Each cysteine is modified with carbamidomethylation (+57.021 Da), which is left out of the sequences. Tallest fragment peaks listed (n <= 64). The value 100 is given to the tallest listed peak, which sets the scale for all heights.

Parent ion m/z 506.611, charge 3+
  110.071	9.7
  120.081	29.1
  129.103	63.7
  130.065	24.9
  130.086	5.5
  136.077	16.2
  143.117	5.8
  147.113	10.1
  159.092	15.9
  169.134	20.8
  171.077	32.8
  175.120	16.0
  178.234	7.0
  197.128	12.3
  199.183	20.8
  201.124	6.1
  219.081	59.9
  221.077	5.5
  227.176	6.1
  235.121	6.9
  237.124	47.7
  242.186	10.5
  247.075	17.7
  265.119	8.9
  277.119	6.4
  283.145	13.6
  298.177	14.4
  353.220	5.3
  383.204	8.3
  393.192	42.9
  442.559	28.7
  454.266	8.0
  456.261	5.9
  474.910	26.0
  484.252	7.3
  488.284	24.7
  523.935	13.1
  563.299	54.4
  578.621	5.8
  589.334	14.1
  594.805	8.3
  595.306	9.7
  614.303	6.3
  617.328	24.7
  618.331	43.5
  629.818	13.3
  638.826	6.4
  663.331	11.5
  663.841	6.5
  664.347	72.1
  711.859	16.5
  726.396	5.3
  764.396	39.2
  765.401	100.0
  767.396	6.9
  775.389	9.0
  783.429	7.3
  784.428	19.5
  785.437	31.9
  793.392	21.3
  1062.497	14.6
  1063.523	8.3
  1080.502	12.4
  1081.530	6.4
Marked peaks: y1 (175.120), y3 (393.192), y5 (563.299), y6 (664.347), y7 (793.392), y11^2+ (638.826), b2 (242.186), y7-18 (775.389), y9-18 (1062.497), y11-18^2+ (629.818), b12-17^2+ (663.841), int(PVT) (298.177), imm(W) (159.092)
Likeliest peptide: IKPVTWETGISMR
Confidence: 99%
Molecular formula: C68H112N18O19S
Calculated monoisotopic mass: 1516.8072 Da
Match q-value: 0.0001
Stretches of unproven order: I1-K2, P3-W6, G9-I10, S11-M12

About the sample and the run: Proteins were proteolysed with trypsin. The mass spectrometer used was Orbitrap Fusion Lumos, with HCD as the fragmentation method.